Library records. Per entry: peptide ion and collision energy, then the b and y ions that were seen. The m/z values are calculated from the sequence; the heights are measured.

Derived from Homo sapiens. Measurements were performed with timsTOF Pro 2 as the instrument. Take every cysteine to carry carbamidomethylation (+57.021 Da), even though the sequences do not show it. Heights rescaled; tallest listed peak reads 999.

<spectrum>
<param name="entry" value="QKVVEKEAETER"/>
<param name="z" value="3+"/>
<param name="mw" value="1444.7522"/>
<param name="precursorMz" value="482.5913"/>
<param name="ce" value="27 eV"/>
<mass_to_charge>304.162 405.209 431.717 496.238 534.252 545.772 584.340 595.307 605.289 659.354 734.332 862.427 991.469 1090.537 1189.606</mass_to_charge>
<RelativeIntensity>175 107 207 269 125 230 246 209 999 251 424 301 76 131 68</RelativeIntensity>
<label>"y2" "y3" "y7++" "y8++" "y4" "y9++" "b5" "y10++" "y5" "y11++" "y6" "y7" "y8" "y9" "y10"</label>
</spectrum>

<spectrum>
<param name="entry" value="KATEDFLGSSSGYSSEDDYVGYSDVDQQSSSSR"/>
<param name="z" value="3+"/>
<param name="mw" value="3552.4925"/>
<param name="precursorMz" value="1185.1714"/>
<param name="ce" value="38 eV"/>
<mass_to_charge>262.151 301.187 349.183 430.230 436.215 523.247 545.257 598.263 651.306 672.309 679.795 692.325 708.305 757.840 779.364 805.409 823.863 839.371 862.430 881.376 894.391 896.885 938.890 949.463 954.398 993.460 1018.919 1020.421 1036.495 1062.435 1069.955 1098.466 1105.951 1108.487 1123.527 1179.998 1180.548 1187.483 1195.519 1215.994 1223.514 1259.510 1281.027 1330.562 1343.611 1346.542 1358.582 1375.053 1415.603 1430.643 1452.104 1505.129 1514.672 1516.134 1517.675 1559.650 1646.682</mass_to_charge>
<RelativeIntensity>22 157 121 290 220 259 167 261 380 302 138 145 464 162 116 428 22 189 157 259 573 106 165 58 135 251 131 251 155 165 999 191 165 135 24 189 68 123 464 121 331 162 114 104 60 152 109 133 148 46 111 140 70 90 24 133 104</RelativeIntensity>
<label>"y2" "b3" "y3" "b4" "y4" "y5" "b5" "y11++" "y6" "b13++" "y12++" "b6" "y13++" "y14++" "y7" "b7" "b16++" "y15++" "b8" "b17++" "y8" "y16++" "b18++" "b9" "y17++" "y9" "y18++" "b19++" "b10" "y19++" "b20++" "b21++" "y20++" "y10" "b11" "b22++" "b12" "y21++" "y11" "y22++" "b23++" "y23++" "b24++" "b25++" "b13" "y25++" "y12" "y26++" "y13" "b14" "b27++" "y28++" "y14" "b28++" "b15" "b29++" "b31++"</label>
</spectrum>

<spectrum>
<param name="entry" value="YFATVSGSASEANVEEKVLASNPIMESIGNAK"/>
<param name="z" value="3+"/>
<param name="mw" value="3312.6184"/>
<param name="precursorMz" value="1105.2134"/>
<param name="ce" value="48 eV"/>
<mass_to_charge>311.139 382.176 389.214 483.224 502.298 582.292 589.330 669.324 718.373 772.411 813.378 836.459 849.413 884.415 900.980 935.447 962.498 965.501 991.989 1059.550 1072.057 1100.490 1107.575 1128.045 1172.097 1173.593 1176.571 1215.613 1251.131 1260.625 1285.570 1298.634 1323.158 1331.662 1366.674 1384.638 1466.732 1502.251 1543.815</mass_to_charge>
<RelativeIntensity>856 657 980 742 951 809 695 837 485 666 485 723 438 523 999 771 333 619 733 247 485 504 114 219 657 247 504 428 666 342 228 590 932 238 533 657 314 476 257</RelativeIntensity>
<label>"b2" "b3" "y4" "b4" "y5" "b5" "y6" "b6" "y7" "y15++" "b8" "y16++" "y8" "b9" "y17++" "b18++" "y9" "y18++" "b19++" "y10" "y20++" "b11" "y21++" "b22++" "y22++" "y11" "b23++" "y23++" "y24++" "y12" "b13" "b25++" "y26++" "y13" "y27++" "b14" "y29++" "y30++" "y15"</label>
</spectrum>

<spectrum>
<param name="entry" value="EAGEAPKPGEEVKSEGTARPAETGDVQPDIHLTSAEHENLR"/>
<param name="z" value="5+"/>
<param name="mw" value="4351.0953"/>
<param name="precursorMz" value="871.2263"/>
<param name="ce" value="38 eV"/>
<mass_to_charge>387.151 458.188 653.829 668.347 683.336 710.371 797.390 798.381 816.410 868.427 966.453 1056.507 1095.495 1169.591 1190.075 1215.088 1306.650</mass_to_charge>
<RelativeIntensity>376 270 496 353 691 443 330 368 165 999 451 458 466 376 992 533 315</RelativeIntensity>
<label>"b4" "b5" "y11++" "y5" "b7" "y12++" "y6" "b16++" "y14++" "y7" "b10" "y9" "b11" "y10" "b24++" "y22++" "y11"</label>
</spectrum>